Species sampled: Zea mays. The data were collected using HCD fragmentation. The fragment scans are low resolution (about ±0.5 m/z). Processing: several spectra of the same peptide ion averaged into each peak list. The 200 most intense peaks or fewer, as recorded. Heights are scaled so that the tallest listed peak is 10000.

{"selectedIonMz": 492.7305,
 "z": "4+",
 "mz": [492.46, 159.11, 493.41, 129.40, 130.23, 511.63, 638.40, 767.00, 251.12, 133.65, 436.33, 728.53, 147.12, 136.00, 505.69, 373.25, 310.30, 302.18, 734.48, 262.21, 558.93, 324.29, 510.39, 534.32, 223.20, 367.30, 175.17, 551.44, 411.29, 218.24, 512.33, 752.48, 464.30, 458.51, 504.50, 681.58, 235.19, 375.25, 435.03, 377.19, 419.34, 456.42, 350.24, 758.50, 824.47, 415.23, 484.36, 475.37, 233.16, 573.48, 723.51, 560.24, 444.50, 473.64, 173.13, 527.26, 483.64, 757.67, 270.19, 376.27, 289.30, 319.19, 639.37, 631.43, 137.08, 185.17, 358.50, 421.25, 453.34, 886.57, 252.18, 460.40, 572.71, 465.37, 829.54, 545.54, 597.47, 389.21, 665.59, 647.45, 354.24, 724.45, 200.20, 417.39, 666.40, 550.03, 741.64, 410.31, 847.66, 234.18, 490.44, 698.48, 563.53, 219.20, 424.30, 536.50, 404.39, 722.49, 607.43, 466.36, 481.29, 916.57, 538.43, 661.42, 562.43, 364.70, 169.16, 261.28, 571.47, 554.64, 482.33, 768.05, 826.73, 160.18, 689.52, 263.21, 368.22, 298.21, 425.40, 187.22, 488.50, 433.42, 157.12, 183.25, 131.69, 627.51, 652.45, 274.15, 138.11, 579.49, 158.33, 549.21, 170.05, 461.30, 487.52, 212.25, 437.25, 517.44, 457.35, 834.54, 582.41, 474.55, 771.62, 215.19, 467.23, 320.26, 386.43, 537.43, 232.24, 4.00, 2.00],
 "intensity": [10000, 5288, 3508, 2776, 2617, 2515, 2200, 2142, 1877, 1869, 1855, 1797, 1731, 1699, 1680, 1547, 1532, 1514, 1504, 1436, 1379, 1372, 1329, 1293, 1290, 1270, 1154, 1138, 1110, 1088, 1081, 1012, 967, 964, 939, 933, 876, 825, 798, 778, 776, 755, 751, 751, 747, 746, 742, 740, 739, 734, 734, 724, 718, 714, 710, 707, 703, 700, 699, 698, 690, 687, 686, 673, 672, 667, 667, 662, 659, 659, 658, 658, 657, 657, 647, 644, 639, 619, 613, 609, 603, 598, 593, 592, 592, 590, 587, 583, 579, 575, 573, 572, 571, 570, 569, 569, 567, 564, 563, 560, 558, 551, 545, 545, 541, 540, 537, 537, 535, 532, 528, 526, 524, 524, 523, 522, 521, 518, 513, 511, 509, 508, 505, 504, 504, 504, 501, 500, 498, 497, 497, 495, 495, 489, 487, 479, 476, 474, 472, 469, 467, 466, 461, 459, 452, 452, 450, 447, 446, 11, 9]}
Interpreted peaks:
147.12: y1 +K
218.24: y2 +A
289.30: y3 +A
436.33: y4 +F
551.44: y5 +D
638.40: y6 +S
824.47: y7 +W
661.42: y11^2+
251.12: b2 +HL
411.29: b3 +C[+57.0215]
510.39: b4 +V
647.45: b5 +H
734.48: b6 +S
504.50: b8^2+ +IC[+57.0215]
767.00: b12^2+
511.63: b12^3+
159.11: immonium W
437.25: y4 13C
639.37: y6 13C
Likeliest peptide: HLC[+57.0215]VHSIC[+57.0215]HWSDFAAK
ID confidence: 0.99
Modified residues: carbamidomethylation on C3 and carbamidomethylation on C8
Molecular formula: C87H126N26O23S2
Share of listed intensity explained: 21%
Backbone bonds with an ion: 13 of 15